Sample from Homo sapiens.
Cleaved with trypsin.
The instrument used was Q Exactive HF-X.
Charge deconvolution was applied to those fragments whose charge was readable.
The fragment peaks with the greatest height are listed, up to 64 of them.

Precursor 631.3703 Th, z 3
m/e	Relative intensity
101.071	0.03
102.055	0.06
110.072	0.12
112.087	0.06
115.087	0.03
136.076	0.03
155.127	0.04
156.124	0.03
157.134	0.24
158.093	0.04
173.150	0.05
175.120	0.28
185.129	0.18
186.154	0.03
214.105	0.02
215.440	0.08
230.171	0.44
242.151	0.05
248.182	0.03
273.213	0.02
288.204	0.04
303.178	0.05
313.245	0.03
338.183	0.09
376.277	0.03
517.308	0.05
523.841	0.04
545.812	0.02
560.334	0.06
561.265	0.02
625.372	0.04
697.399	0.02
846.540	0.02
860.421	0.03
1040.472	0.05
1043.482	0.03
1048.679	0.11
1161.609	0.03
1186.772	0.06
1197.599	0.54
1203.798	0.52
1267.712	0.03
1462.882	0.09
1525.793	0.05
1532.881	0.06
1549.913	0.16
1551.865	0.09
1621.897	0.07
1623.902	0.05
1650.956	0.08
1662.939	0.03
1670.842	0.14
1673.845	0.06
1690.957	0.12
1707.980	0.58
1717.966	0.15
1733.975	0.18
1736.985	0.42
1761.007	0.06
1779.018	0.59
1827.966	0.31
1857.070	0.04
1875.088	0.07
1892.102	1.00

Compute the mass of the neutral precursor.
1891.089 Da, the result of (m/z minus 1.00728) times 3.

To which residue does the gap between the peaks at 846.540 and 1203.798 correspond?
The separation is 357.258, consistent with lysine (K) with a TMT 6/10/11-plex tag at residue mass 357.258.

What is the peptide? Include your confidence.
LAGTSGSDK(tmt)GLSGK(tmt)R (0.99)

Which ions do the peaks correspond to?
- y1, 175.120
- y6, 846.540
- y7, 1203.798
- y10, 1462.882
- y11, 1549.913
- y12, 1650.956
- y13, 1707.980
- y14, 1779.018
- b2, 185.129
- b3, 242.151
- y1-17, 158.093
- y7-17, 1186.772
- y11-17, 1532.881
- y13-17, 1690.957
- y14-18, 1761.007
- a2, 157.134
- precursor-18^3, 625.372
- precursor, 1892.102
- imm R-17, 112.087
- intact tag, 230.171

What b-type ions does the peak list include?
b2 and b3.

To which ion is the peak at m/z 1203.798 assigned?
The ion at m/z 1203.798 is y7, corresponding to the last 7 residues (KGLSGKR), charge 1+.